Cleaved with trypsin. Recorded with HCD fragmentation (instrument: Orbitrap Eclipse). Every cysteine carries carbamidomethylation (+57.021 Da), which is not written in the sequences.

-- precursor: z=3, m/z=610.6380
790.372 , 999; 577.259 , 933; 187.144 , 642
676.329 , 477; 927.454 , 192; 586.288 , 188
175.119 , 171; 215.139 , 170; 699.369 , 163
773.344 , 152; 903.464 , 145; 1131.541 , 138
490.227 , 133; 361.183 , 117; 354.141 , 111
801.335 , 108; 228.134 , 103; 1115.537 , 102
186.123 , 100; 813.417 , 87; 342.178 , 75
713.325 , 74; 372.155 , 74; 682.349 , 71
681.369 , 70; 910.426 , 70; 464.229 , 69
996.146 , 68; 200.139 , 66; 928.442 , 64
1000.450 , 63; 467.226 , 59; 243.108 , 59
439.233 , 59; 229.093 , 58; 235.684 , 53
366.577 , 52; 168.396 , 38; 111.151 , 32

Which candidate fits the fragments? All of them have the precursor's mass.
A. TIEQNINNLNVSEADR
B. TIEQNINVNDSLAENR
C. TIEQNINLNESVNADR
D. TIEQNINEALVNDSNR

Choice A (TIEQNINNLNVSEADR). b and y ion matches: 13 for A, 6 for B, 8 for C and 6 for D.

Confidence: 99%
Explained peaks: 790.372 = y7 | 577.259 = y5 | 187.144 = a2 | 676.329 = y6 | 927.454 = b8 | 586.288 = b5 | 175.119 = y1 | 215.139 = b2 | 699.369 = b6 | 773.344 = y7-NH3 | 903.464 = y8 | 1131.541 = y10 | 490.227 = y4 | 361.183 = y3 | 354.141 = int(EQN-H2O) | 228.134 = int(NI) | 813.417 = b7 | 342.178 = int(NIN) | 372.155 = int(EQN) | 682.349 = b6-NH3 | 910.426 = b8-NH3 | 200.139 = int(NI-CO) | 243.108 = int(QN) | 229.093 = int(NN)